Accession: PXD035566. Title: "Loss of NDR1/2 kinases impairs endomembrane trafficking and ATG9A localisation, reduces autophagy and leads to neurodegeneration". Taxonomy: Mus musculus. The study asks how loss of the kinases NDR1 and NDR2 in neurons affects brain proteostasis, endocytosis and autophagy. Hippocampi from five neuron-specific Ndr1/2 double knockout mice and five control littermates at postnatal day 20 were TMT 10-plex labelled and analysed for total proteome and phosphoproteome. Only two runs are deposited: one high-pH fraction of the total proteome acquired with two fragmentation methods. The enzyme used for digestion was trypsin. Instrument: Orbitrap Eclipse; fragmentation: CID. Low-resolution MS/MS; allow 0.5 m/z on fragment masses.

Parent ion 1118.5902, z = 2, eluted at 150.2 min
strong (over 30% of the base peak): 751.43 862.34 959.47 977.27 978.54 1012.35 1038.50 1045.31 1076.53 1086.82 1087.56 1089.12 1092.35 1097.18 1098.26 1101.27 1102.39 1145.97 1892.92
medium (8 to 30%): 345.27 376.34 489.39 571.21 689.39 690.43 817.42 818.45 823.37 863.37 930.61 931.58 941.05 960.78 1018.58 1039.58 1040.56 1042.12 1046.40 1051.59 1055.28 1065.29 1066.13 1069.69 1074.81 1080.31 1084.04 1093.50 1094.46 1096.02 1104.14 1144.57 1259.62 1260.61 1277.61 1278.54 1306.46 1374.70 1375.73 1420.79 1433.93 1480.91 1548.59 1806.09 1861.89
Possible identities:
1. [+229.1629]-DSPSMDDDTLLQSLLK[+229.1629] (confidence 0.99)
PTMs: a TMT 6/10/11-plex tag on the N-terminus and a TMT 6/10/11-plex tag on K16
Chemical formula: C90[13C]8H164N20[15N]2O34S
Calculated mass: 2235.1710 Da
Error: -2.3 ppm
Bond coverage: 8 of 15
Taxon: Mus musculus
Observed mass: 2235.166 Da
Annotated peaks:
m/z 376.34: y1
m/z 489.39: y2
m/z 689.39: y4
m/z 690.43: y4 13C
m/z 817.42: y5
m/z 862.34: b6
m/z 863.37: b6 13C
m/z 930.61: y6
m/z 931.58: y6 13C
m/z 977.27: b7
m/z 1092.35: b8
m/z 1093.50: b8 13C
m/z 1144.57: y8
m/z 1259.62: y9
m/z 1260.61: y9 13C
m/z 1306.46: b10
m/z 1374.70: y10